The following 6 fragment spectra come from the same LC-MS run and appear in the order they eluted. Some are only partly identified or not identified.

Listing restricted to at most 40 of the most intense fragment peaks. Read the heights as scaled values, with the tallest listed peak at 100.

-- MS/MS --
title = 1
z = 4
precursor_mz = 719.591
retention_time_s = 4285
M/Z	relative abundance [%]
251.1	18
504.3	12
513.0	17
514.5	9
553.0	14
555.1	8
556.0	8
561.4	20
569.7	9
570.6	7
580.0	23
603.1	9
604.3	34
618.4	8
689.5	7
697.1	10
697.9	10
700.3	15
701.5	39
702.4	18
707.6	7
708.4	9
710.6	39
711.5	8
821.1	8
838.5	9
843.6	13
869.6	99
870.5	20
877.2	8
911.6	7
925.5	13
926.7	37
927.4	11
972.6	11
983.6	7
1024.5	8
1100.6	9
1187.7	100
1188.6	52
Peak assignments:
mz,ion
838.5,y_8
925.5,y_9 +S
821.1,y_15^2+
869.6,y_16^2+ +P
580.0,y_16^3+
700.3,b_5
911.6,b_7 +PN
569.7,b_9^2+ +IN
877.2,b_14^2+
513.0,b_8^2+ or y_10^2+
926.7,y_17^2+ or b_15^2+
Proposed sequence: (+57.02)-HFKDDPNINPEEC(+57.02)VVVSPDHGGVTR
Confidence in the match: 25%
Alternative assignments: H(+57.02)FKDDPNINPEEC(+57.02)VVVSPDHGGVTR (5%); another sequence or form (70%)

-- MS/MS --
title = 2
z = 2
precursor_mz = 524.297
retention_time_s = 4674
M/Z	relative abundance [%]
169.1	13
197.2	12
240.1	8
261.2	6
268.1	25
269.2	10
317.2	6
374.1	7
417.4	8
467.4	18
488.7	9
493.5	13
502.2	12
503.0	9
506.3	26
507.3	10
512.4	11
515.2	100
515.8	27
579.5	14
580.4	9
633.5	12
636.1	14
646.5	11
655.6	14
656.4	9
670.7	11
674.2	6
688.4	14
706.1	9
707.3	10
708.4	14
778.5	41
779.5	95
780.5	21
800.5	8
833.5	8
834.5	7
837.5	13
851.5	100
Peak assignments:
mz,ion
261.2,y_2 +NK
374.1,y_3 +L
688.4,y_6 +NSI
851.5,y_7 +Y
197.2,b_2 +(+26.02)-AV
674.2,b_6
833.5,y_7-H2O
417.4,y_7-H2O^2+
169.1,a_2
515.2,prec-H2O^2+
Proposed sequence: (+26.02)-AVYNSILNK
Confidence in the match: 55%
Alternative assignments: another sequence or form (45%)

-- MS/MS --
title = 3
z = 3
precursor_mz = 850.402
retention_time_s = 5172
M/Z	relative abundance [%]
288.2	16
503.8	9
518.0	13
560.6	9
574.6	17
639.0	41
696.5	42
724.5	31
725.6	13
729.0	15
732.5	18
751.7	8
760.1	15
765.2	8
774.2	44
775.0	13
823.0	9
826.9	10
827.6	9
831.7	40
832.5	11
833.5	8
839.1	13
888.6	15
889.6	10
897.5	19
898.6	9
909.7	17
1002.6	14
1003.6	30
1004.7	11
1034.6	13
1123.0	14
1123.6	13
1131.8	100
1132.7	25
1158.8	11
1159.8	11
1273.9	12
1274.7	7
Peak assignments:
mz,ion
288.2,y_2 +IR
732.5,y_6
888.6,y_8 +GV
1002.6,y_9 +N
1158.8,y_11 +GV
826.9,y_15^2+
729.0,y_19^3+
897.5,b_7
1034.6,b_8 +H
518.0,b_8^2+
574.6,b_9^2+ +L
639.0,b_10^2+ +E
696.5,b_11^2+ +N(+0.98)
774.2,b_13^2+ +GV
909.7,b_16^2+ +NGV
1131.8,b_20^2+
831.7,y_7 or b_14^2+
889.6,y_8 iso1
898.6,b_7 iso1
Proposed sequence: SYDRPYDHLEN(+0.98)GVNGVTVEDIR
Confidence in the match: 85%
Alternative assignments: SYDRPYDHLENGVN(+0.98)GVTVEDIR (10%)
Modifications: deamidation on N11 | Elemental formula: C109H165N31O40

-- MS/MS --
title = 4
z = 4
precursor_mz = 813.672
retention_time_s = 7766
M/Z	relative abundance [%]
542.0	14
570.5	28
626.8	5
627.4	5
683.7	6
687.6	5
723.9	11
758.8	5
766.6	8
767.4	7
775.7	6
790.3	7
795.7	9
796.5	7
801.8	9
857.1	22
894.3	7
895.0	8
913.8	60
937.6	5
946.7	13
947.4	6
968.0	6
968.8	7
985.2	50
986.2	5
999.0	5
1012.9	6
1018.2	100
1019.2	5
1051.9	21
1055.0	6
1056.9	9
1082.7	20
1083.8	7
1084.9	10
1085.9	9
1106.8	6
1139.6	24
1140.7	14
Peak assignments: no ion series assigned
Proposed sequence: none found

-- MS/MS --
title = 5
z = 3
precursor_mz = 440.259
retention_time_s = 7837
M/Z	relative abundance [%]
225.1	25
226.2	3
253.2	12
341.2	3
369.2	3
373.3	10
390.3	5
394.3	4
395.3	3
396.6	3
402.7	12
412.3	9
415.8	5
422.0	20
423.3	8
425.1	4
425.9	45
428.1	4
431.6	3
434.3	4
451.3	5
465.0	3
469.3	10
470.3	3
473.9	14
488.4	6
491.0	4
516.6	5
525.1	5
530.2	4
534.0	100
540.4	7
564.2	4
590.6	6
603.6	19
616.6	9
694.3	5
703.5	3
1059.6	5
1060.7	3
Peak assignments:
mz,ion
373.3,y_3 +LLK
488.4,y_4 +D
616.6,y_5 +K
390.3,y_6^2+ +Y
425.9,y_7^2+ +A
534.0,y_9^2+ +TD
590.6,y_10^2+ +L
253.2,b_2 +(+26.02)-LL
469.3,b_4 +TD
540.4,b_5 +A
703.5,b_6 +Y
473.9,b_8^2+ +KD
1059.6,b_9 +L
451.3,b_4-H2O
225.1,a_2
1060.7,b_9 iso1
Proposed sequence: (+26.02)-LLTDAYKDLLK
Confidence in the match: 85%
Alternative assignments: another sequence or form (15%)
Modifications: an acetaldehyde adduct on the N-terminus

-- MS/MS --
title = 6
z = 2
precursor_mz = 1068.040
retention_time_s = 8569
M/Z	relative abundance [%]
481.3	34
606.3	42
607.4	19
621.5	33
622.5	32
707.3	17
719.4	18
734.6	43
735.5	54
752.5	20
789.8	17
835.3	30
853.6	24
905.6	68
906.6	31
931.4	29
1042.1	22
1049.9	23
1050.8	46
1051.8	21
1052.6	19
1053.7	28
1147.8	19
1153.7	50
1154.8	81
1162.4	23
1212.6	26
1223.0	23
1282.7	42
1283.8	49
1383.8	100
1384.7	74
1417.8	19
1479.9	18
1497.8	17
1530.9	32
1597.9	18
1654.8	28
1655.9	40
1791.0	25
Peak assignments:
mz,ion
606.3,y_5
719.4,y_6 +I
905.6,y_8 +DA
1052.6,y_9 +F
1153.7,y_10 +T
1282.7,y_11 +E
1383.8,y_12 +T
1597.9,y_14 +TL
1654.8,y_15 +G
481.3,b_4
752.5,b_7 +GTL
853.6,b_8 +T
1479.9,y_13-NH3
621.5,b_6-H2O
734.6,b_7-H2O
735.5,b_7-NH3
607.4,y_5 iso1
906.6,y_8 iso1
1384.7,y_12 iso1
Proposed sequence: (+26.02)-VNQIGTLTETFDAIEMAQK
Confidence in the match: 50%
Alternative assignments: another sequence or form (50%)

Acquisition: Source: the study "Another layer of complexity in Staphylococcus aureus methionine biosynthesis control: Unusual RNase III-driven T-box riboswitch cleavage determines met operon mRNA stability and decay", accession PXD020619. Sampled organism(s): Staphylococcus aureus subsp. aureus str. Newman. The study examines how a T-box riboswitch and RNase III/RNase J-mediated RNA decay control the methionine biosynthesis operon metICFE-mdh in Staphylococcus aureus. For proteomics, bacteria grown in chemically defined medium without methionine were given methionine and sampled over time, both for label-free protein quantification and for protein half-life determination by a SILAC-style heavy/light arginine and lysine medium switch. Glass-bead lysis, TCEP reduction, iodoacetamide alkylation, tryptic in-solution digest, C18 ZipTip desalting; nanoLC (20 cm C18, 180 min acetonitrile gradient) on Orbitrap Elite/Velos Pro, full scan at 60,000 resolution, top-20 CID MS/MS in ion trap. Digestion was done with trypsin. The spectra were recorded with CID fragmentation. Low-resolution MS/MS; allow 0.5 m/z on fragment masses.